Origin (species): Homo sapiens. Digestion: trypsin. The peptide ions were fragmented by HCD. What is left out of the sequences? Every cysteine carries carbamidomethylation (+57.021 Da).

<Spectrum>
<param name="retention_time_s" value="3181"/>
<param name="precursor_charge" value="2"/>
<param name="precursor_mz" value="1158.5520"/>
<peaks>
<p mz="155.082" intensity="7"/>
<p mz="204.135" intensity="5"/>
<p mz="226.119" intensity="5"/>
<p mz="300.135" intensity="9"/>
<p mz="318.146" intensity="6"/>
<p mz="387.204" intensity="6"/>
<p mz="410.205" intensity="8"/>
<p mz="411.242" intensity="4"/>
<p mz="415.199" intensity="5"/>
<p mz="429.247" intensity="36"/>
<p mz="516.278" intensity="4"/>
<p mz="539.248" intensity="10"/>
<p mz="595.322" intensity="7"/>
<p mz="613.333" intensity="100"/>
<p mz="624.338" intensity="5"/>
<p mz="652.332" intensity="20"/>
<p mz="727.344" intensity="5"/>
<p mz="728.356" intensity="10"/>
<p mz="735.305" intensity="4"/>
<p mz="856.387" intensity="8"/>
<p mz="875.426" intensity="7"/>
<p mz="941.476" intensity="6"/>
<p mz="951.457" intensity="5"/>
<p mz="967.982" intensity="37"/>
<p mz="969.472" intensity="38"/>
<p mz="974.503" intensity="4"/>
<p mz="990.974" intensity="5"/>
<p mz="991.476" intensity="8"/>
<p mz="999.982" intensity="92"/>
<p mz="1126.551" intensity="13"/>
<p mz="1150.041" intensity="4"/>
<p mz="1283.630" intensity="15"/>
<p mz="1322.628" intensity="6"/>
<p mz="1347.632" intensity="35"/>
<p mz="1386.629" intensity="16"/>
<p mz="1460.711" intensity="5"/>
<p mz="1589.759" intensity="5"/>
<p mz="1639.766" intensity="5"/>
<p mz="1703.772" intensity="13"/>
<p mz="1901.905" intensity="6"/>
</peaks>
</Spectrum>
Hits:
1. GPYPPSQEIPM[Oxidation]EVFDPSPQGK, very high
Elemental formula: C104H154N24O34S; Error: +4.9 ppm; Explained intensity: 95%; Bonds covered: 13 of 20; Stretches of unproven order: G1-P2, P5-Q7, P10-E12, P18-Q19, G20-K21
Assigned peaks: 155.08 b2, 204.14 y2, 226.12 int PQ, 300.14 b3-H2O, 318.15 b3, 387.20 a4, 410.21 int PPSQ, 415.20 b4, 429.25 y4, 516.28 y5, 539.25 int PPSQE, 595.32 y6-H2O, 613.33 y6, 652.33 int PPSQEI, 727.34 b7, 728.36 y7, 735.31 int PM[Oxidation]EVFD, 856.39 b8, 875.43 y8, 941.48 a9, 951.46 y17++, 967.98 y18-CH4SO++, 969.47 b9, 974.50 y9, 990.97 y18-H2O++, 991.48 y18-NH3++, 999.98 y18++, 1126.55 prec-CH4SO++, 1150.04 prec-NH3++, 1283.63 y12-CH4SO, 1347.63 y12, 1460.71 y13, 1589.76 y14, 1639.77 b15-CH4SO, 1703.77 b15, 1901.91 y17